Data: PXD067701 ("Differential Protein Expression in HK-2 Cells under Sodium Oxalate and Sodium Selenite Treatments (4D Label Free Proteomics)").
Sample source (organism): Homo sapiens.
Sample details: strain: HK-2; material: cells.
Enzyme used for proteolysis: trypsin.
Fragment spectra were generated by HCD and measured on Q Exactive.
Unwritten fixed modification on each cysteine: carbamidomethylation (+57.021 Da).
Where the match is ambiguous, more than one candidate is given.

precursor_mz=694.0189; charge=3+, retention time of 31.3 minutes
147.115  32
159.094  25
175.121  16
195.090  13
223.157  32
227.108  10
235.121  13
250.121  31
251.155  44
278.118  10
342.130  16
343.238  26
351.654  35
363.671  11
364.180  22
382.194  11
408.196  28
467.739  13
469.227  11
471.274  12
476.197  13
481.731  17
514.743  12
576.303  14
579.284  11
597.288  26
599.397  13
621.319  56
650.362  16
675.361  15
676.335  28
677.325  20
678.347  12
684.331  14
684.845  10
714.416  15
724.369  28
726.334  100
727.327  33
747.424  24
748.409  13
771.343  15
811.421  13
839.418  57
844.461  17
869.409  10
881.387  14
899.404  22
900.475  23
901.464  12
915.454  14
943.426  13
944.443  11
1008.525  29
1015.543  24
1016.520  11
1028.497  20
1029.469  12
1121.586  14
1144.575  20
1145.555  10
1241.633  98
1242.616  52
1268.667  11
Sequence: HLMSQELPEDWDKQPVK (almost certain)
Mods: none
Error: +12.2 ppm
Bond coverage: 12 of 16
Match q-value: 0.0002
Protein: Protein disulfide-isomerase (P4HB, P07237)
Termini: one end was not made by the enzyme
Residues whose order the peaks leave open: H1-L2, D10-W11, K13-Q14, P15-V16
Annotated peaks: 147.115 [y1+]; 343.238 [y3+]; 599.397 [y5+]; 714.416 [y6+]; 1015.543 [y8+]; 1144.575 [y9+]; 1241.633 [y10+]; 621.319 [y10++]; 915.454 [y15++]; 251.155 [b2+]; 382.194 [b3+]; 469.227 [b4+]; 235.121 [b4++]; 597.288 [b5+]; 726.334 [b6+]; 363.671 [b6++]; 839.418 [b7+]; 869.409 [b14++]; 364.180 [b3-H2O+]; 579.284 [b5-H2O+]; 223.157 [a2+]; 811.421 [a7+]; 227.108 [internal PE]; 771.343 [internal PEDWDK]; 159.094 [W immonium]